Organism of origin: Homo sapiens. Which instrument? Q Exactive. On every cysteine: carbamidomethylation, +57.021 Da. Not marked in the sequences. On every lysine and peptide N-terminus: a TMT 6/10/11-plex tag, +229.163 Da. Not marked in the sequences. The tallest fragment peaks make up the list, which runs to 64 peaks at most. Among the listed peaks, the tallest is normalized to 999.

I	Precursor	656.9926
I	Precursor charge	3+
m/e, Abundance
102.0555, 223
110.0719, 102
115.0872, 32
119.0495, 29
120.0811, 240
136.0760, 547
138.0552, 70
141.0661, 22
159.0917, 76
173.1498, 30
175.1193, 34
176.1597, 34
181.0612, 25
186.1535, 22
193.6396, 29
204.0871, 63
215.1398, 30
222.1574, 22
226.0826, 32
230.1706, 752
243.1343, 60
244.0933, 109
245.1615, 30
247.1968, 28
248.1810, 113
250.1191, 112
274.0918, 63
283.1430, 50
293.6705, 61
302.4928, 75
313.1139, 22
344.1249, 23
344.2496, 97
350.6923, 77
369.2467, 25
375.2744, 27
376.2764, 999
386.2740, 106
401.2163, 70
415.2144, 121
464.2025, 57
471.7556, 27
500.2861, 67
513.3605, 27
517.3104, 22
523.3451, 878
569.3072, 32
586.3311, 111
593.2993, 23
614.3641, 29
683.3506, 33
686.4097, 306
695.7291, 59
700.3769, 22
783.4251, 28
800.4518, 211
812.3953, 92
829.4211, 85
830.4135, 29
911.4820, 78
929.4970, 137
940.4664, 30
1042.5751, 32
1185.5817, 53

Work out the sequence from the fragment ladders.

Given a precursor m/z of 656.9926 and a charge of 3+, the neutral mass equals 1967.956 Da.

In the y series, reading runs from the C-terminus and begins at water plus a proton (19.018):
y1 376.2764: +357.2586 = K(+229.16)
y2 523.3451: +147.0687 = F
y3 686.4097: +163.0646 = Y
y4 800.4518: +114.0421 = N
y5 929.4970: +129.0452 = E
y6 1042.5751: +113.0781 = L/I
Gap between the last y ion and the whole peptide (MH+): 926.39 = residues left unassigned

From the N-terminus, the b series, with one proton (1.007) as its origin:
b1 386.2740: +385.2667 = R with the terminal +229.16
b2 517.3104: +131.0364 = M

Across the two ladders, b 517.3104 to the complement of y 1042.5751: 410.09 = residues left unassigned

So far the sequence reads RM[410.09]LENYFK, with masses in place of the unread parts. Read L as L or I.

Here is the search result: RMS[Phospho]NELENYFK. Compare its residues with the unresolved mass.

410.09: S[Phospho]NE, 410.084 by calculation
Its calculated mass is 1967.958 Da, and the precursor gives 1967.956.

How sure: confident
Peak identities: 376.2764 [y1], 523.3451 [y2], 230.1706 [cleaved tag], 136.0760 [Y immonium], 686.4097 [y3], 120.0811 [F immonium], 102.0555 [E immonium], 800.4518 [y4], 929.4970 [y5], 415.2144 [b5-H3PO4^2+], 244.0933 [internal NE], 386.2740 [b1], 829.4211 [b5-H3PO4], 911.4820 [y5-H2O], 350.6923 [b4-H3PO4^2+], 500.2861 [b2-NH3], 293.6705 [b3-H3PO4^2+], 243.1343 [internal EL], 464.2025 [b5^2+], 1185.5817 [b8-H3PO4], 1042.5751 [y6], 226.0826 [internal NE-H2O], 215.1398 [internal EL-CO], 193.6396 [b1^2+], 830.4135 [b5-H3PO4 13C], 783.4251 [y4-NH3], 471.7556 [b6-H3PO4^2+], 593.2993 [b8-H3PO4^2+], 517.3104 [b2], 700.3769 [b4-H3PO4]